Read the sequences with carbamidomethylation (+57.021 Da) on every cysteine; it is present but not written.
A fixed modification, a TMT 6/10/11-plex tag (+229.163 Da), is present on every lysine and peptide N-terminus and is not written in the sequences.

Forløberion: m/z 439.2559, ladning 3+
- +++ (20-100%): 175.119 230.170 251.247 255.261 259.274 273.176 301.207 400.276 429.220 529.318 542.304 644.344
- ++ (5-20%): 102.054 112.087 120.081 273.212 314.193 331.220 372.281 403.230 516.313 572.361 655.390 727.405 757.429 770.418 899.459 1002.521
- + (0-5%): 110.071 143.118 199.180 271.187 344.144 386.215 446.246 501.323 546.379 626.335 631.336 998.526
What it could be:
* AVEDLIDRR, very strong, 99%
Modifications: only the fixed ones | Elemental formula: C53[13C]4H99N16[15N]O18 | Calculated monoisotopic mass: 1314.7459 Da | Mass error: +0.0 ppm | Share of listed intensity explained: 66% | Backbone bonds with an ion: 8 of 8 | Species: Mytilus galloprovincialis | Stretches of unproven order: none
Ions assigned: y1 = 175.119; y2 = 331.220; y3 = 446.246; b1 = 301.207; b2 = 400.276; b3 = 529.318; b4 = 644.344; b5 = 757.429; y2-NH3 = 314.193; y3-NH3 = 429.220; y4-NH3 = 542.304; y5-NH3 = 655.390; y6-NH3 = 770.418; y7-NH3 = 899.459; y8-NH3 = 998.526; b4-H2O = 626.335; a1 = 273.212; a2 = 372.281; a3 = 501.323; VED internal = 344.144; imm(E) = 102.054; imm(R-NH3) = 112.087; cleaved tag = 230.170

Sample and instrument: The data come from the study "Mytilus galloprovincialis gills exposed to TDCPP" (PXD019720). Source organism: Mytilus galloprovincialis. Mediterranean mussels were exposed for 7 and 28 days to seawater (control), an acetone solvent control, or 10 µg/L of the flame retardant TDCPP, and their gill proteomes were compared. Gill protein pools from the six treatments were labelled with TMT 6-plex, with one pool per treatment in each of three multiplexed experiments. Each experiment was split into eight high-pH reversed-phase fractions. Recorded for this sample: run type: fraction series; material: gills; mixed conditions: control, solvent control (acetone) and TDCPP 10 µg/L at 7 and 28 days; extract: high pH reversed-phase peptide fraction; fraction: fraction 3. Proteolytic enzyme: trypsin. Instrument = LTQ Orbitrap Elite.